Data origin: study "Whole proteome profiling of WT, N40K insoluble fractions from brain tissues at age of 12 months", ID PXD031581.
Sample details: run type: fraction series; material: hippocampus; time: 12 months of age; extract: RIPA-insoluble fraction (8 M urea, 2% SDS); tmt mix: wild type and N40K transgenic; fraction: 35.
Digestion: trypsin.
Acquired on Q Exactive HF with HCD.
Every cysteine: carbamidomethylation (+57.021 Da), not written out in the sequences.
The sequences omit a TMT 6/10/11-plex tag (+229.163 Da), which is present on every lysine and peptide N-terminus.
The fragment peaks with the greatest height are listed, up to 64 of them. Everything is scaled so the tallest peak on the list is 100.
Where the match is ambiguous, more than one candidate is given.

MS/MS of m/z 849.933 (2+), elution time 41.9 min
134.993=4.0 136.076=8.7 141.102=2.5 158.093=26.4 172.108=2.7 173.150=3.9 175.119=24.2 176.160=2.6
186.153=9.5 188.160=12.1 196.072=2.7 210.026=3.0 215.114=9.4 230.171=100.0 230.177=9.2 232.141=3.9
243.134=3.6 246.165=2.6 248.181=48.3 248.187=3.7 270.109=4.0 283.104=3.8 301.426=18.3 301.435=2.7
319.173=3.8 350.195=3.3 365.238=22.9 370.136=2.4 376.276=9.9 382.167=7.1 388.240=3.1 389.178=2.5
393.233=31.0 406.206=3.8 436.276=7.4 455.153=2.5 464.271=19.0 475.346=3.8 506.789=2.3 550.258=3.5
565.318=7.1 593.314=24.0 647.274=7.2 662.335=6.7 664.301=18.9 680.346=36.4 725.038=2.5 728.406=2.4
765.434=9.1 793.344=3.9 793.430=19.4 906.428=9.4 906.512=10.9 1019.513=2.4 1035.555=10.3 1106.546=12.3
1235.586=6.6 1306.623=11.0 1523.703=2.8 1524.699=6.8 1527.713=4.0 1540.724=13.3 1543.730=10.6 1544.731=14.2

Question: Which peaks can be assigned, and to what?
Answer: y1 +R (175.119), y2 +G (232.141), y3 +S (319.173), y4 +S (406.206), y6 +GS (550.258), y7 +N (664.301), y8 +E (793.344), y9 +L (906.428), y10 +I (1019.513), y11 +S (1106.546), y12 +E (1235.586), y13 +A (1306.623), b1 +Y (393.233), b2 +A (464.271), b3 +E (593.314), b4 +S (680.346), b5 +I (793.430), b6 +L (906.512), b7 +E (1035.555), y1-NH3 (158.093), y2-NH3 (215.114), y4-NH3 (389.178), y7-NH3 (647.274), b4-H2O (662.335), a1 (365.238), a2 (436.276), a3 (565.318), a5 (765.434), internal LE (243.134), immonium Y (136.076), intact tag (230.171)

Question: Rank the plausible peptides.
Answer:
#1 YAESILENGSSSGR (confidence 99%)

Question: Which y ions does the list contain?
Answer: y1, y2, y3, y4, y6, y7, y8, y9, y10, y11, y12 and y13.

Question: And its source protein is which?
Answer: HECT domain E3 ubiquitin protein ligase 4 (Hectd4, E9Q2E4), residues 2128 to 2141.